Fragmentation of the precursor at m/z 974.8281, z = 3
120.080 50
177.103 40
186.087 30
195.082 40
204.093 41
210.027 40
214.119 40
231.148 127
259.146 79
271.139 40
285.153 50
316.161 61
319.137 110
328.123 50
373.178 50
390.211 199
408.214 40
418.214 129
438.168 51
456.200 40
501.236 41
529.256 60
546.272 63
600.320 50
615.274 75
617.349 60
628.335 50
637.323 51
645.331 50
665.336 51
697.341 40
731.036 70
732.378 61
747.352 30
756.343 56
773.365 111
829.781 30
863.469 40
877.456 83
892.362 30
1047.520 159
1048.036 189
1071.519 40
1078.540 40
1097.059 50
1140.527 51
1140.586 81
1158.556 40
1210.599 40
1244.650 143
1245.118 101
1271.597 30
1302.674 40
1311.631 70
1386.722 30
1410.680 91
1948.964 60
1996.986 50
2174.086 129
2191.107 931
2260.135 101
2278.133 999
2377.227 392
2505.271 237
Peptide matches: {"GFGGVQVSPPNENIVVTNPSRPWWER": "low, 45%", "GFGGVQVSPPNENLVVTNPSRPWWER": "low, 45%"}
The I/L forms fit the peaks equally well.
Annotated peaks under the best match: {"120.080": "immonium F", "177.103": "a2", "214.119": "int(GGV)", "319.137": "b4", "390.211": "a5", "418.214": "b5", "546.272": "b6", "645.331": "b7", "732.378": "b8", "756.343": "y5-NH3", "773.365": "y5", "877.456": "y14 2+", "1047.520": "y17 2+", "1302.674": "y22 2+", "1311.631": "y10-NH3", "1410.680": "y11-NH3", "1996.986": "y16", "2174.086": "y18-NH3", "2191.107": "y18", "2260.135": "y19-H2O", "2278.133": "y19", "2377.227": "y20", "2505.271": "y21"}

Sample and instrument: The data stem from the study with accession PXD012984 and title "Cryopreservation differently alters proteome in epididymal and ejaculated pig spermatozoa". Organism of origin: Sus scrofa domesticus. Experimental condition: material: spermatozoa. Digestion of the proteins employed trypsin. What were the spectra measured on? TripleTOF 5600.